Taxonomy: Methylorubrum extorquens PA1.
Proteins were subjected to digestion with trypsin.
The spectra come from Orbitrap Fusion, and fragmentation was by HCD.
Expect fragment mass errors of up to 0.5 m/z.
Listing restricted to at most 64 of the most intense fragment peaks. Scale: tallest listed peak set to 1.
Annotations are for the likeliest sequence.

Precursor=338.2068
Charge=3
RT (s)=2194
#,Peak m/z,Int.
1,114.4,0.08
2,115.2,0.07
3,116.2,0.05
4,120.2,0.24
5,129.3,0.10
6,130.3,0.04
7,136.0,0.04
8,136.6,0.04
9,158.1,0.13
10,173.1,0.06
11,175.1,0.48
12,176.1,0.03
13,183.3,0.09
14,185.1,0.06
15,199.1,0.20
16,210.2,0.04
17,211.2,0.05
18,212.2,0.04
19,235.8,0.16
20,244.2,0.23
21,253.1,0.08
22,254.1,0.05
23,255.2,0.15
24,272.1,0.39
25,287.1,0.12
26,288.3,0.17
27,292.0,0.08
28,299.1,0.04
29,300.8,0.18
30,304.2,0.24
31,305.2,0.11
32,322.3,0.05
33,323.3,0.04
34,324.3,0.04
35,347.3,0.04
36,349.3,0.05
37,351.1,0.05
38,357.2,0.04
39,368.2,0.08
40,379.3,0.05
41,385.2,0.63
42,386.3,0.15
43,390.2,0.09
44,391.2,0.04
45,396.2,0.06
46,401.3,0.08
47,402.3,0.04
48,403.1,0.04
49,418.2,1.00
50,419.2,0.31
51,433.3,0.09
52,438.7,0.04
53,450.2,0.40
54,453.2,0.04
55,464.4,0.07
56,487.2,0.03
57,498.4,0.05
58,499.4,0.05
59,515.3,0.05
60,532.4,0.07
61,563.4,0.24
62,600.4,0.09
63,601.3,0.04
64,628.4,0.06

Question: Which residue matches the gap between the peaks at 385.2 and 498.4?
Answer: The spacing of 113.2 matches leucine or isoleucine (L/I), whose residue mass is 113.1.

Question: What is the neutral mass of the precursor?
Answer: Evaluating 3 × (m/z − 1.00728) gives 1011.599 Da.

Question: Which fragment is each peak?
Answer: 158.1 is y1-NH3 | 175.1 is y1 | 255.2 is y2-NH3 | 272.1 is y2 | 287.1 is b2-NH3 | 304.2 is b2 | 368.2 is y3-NH3 | 385.2 is y3 | 386.3 is y3 iso1 | 390.2 is a3 | 418.2 is b3 | 419.2 is b3 iso1 | 433.3 is y7++ | 498.4 is y4 | 515.3 is b4 | 628.4 is b5

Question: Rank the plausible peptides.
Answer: FRNPILPR 99%

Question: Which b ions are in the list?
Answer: b2, b3, b4 and b5.

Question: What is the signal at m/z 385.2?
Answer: mz=385.2; ion=y3; description=the last 3 residues (LPR), charge 1+

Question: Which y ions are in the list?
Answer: y1, y2, y3, y4 and y7.